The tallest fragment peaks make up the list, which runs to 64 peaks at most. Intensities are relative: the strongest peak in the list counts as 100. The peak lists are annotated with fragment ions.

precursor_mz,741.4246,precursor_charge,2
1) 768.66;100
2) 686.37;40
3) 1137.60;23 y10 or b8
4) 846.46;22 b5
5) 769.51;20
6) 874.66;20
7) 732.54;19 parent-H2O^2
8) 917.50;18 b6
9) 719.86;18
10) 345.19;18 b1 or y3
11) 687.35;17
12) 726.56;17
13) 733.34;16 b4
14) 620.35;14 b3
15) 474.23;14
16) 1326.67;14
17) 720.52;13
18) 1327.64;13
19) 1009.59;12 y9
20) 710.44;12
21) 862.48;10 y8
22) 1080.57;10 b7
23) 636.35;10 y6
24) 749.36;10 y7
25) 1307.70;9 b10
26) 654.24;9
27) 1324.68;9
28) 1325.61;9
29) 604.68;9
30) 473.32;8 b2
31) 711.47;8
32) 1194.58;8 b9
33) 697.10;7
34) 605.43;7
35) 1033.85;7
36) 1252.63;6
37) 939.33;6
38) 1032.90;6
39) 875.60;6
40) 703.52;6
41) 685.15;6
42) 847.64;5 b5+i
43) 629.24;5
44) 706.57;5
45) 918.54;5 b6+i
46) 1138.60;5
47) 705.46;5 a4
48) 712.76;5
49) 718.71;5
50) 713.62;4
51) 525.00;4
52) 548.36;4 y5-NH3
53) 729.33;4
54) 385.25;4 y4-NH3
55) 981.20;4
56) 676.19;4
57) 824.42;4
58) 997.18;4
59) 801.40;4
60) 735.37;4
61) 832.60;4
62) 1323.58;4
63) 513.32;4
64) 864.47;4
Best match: (+229.16)-DQFIIAYGGLR
Conf.: 99%
Elemental formula: C66[13C]4H109N16[15N]O18
Explained intensity: 33%
Backbone bonds with an ion: 8 of 10
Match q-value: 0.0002
Precursor neutral mass: 1480.835 Da
Residues the ladder does not order: D1-Q2

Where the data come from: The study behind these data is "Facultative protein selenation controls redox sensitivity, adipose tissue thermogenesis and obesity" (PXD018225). The sample was taken from Mus musculus. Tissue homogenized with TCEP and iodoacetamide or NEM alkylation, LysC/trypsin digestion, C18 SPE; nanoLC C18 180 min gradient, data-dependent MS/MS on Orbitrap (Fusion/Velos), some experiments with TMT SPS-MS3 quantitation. Proteolysis: trypsin. Fragment spectra were generated by CID and measured on LTQ Orbitrap Velos. Fragments were measured at unit resolution, so match them within 0.5 m/z.